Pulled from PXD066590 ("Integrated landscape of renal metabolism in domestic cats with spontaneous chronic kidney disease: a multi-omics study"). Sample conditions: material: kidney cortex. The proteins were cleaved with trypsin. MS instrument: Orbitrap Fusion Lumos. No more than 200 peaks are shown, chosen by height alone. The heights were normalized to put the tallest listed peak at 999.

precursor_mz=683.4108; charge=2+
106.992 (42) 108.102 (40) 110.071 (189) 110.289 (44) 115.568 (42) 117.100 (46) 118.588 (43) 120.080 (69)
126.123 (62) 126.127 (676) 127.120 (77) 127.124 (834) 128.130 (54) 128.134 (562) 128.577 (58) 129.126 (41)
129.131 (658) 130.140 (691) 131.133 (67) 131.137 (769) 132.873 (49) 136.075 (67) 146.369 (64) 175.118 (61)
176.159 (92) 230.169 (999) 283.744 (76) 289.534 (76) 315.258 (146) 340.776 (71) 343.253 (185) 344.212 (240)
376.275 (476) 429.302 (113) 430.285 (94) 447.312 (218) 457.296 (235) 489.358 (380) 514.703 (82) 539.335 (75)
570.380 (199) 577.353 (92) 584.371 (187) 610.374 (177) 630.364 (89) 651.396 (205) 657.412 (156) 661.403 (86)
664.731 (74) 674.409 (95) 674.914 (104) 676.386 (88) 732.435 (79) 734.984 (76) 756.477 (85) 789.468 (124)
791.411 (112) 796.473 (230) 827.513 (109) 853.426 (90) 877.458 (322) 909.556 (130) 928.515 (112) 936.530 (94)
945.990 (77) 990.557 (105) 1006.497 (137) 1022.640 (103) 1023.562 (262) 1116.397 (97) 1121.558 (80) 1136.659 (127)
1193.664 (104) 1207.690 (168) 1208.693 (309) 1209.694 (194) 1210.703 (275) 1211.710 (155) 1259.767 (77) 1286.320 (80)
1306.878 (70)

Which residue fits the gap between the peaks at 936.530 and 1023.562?
The spacing of 87.032 matches serine (S), whose residue mass is 87.032.

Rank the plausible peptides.
[+229.1629]-ISFGAGDLK[+229.1629]
Chance of being right: 99%
Also possible: none close

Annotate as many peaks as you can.
376.275 y1, 489.358 y2, 661.403 y4, 789.468 y6, 936.530 y7, 1023.562 y8, 343.253 b1, 430.285 b2, 577.353 b3, 877.458 b7, 315.258 a1, 674.409 precursor-H2O^2+, 120.080 immonium F, 230.169 whole tag, 126.123 reporter, 126.127 reporter, 127.120 reporter, 127.124 reporter, 128.130 reporter, 128.134 reporter, 129.126 reporter, 129.131 reporter, 130.140 reporter, 131.133 reporter, 131.137 reporter, 674.914 precursor-H2O^2+ M+1

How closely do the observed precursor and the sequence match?
Using the theoretical m/z of 683.4107, one obtains an error of +0.1 ppm.

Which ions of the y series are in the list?
y1, y2, y4, y6, y7 and y8.

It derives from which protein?
Dipeptidyl peptidase 7 (DPP7, A0ABI7YSY0), residues 402 to 410.

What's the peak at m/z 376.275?
Peak m/z 376.275 -> y1: the last residue (K), charge 1+.